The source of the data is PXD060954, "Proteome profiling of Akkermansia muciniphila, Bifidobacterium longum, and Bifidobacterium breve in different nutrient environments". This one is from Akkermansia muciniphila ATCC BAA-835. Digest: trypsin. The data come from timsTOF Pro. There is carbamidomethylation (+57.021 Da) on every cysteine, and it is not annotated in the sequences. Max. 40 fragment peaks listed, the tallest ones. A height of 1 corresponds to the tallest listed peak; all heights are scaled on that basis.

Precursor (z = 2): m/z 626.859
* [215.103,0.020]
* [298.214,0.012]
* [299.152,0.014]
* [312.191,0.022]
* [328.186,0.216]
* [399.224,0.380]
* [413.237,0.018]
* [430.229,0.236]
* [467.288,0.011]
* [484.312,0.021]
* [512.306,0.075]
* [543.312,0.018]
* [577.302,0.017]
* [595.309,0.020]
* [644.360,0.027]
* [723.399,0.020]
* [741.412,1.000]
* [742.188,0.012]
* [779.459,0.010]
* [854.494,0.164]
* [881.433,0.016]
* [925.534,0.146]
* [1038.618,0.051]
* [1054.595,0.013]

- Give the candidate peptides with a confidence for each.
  {"DVLAIPTIPGEK": "99%"}

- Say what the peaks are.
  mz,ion
430.229,y4
543.312,y5
644.360,y6
741.412,y7
854.494,y8
925.534,y9
1038.618,y10
215.103,b2
328.186,b3
399.224,b4
512.306,b5
723.399,y7-H2O
484.312,a5
298.214,internal LAI
312.191,internal IPT
595.309,internal PTIPGE

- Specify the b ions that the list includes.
  b2, b3, b4 and b5.

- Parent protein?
  Proline--tRNA ligase (proS, B2UL92), residues 205 to 216.